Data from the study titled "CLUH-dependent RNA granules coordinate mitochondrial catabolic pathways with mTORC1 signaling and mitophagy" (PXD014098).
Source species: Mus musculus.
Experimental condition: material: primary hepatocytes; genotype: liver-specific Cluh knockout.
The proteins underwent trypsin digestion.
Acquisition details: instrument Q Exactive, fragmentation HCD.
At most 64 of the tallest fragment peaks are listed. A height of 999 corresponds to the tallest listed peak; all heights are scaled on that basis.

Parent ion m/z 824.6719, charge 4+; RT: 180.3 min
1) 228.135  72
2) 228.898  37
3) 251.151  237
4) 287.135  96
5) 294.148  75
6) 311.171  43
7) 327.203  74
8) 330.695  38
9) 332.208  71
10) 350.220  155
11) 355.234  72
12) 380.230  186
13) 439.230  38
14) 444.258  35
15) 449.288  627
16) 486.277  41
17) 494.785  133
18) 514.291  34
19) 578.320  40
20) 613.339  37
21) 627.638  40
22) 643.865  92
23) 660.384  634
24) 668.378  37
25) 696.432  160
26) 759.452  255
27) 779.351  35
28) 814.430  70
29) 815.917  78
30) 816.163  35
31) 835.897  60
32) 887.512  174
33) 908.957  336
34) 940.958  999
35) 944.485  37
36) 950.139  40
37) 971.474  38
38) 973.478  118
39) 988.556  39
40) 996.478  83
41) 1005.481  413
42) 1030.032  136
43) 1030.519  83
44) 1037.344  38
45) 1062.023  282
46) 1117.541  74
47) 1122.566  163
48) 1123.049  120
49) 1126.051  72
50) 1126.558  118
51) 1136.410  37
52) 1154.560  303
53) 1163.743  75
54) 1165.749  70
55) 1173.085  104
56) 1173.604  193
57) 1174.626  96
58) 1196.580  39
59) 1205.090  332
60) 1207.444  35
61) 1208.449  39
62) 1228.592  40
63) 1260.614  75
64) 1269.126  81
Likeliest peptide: HLVVPNVQTGQLEPLLSRFTEEEEQQM(+15.99)K (very strong)
Error: +0.9 ppm
Share of listed intensity explained: 80%
Cleavages seen: 14 of 27
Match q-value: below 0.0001
Precursor neutral mass: 3294.658 Da
What each peak is:
294.148,y2
779.351,y12++
835.897,y13++
940.958,y15++
627.638,y15+++
1005.481,y16++
1062.023,y17++
1126.051,y18++
1154.560,y19++
1205.090,y20++
1269.126,y21++
251.151,b2
350.220,b3
449.288,b4
660.384,b6
330.695,b6++
759.452,b7
380.230,b7++
887.512,b8
444.258,b8++
988.556,b9
494.785,b9++
643.865,b12++
908.957,y15-CH4SO++
973.478,y16-CH4SO++
996.478,y16-H2O++
1117.541,y18-NH3++
1122.566,y19-CH4SO++
1173.085,y20-CH4SO++
1196.580,y20-NH3++
1260.614,y21-NH3++
332.208,b3-H2O
514.291,b10-H2O++
578.320,b11-H2O++
228.135,internal VQ
287.135,internal QTG
311.171,internal VPN
439.230,internal PNVQ
1126.558,y18++ iso1